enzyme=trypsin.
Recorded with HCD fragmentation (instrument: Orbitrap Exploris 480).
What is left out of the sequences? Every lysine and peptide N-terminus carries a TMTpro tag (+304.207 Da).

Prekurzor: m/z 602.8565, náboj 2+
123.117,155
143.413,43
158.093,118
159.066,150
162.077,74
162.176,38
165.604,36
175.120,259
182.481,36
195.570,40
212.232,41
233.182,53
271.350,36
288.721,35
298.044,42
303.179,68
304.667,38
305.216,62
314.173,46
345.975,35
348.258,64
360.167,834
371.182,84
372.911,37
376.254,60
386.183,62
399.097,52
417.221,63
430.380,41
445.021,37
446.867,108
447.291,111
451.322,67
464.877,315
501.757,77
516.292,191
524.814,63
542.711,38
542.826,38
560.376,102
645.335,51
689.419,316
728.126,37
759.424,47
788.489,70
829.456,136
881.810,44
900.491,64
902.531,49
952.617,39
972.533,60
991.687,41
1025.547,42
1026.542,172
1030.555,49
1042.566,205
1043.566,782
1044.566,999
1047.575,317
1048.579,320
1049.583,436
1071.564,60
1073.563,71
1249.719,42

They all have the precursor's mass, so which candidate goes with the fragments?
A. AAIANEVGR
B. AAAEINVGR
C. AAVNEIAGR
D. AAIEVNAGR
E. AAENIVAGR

Answer: D
b and y ions matched: 6 for A, 4 for B, 6 for C, 12 for D and 6 for E.

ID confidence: confident
Fragment assignments:
175.120  y1
303.179  y3
417.221  y4
516.292  y5
645.335  y6
829.456  y8
376.254  b1
447.291  b2
560.376  b3
689.419  b4
788.489  b5
902.531  b6
158.093  y1-NH3
348.258  a1
305.216  tag ion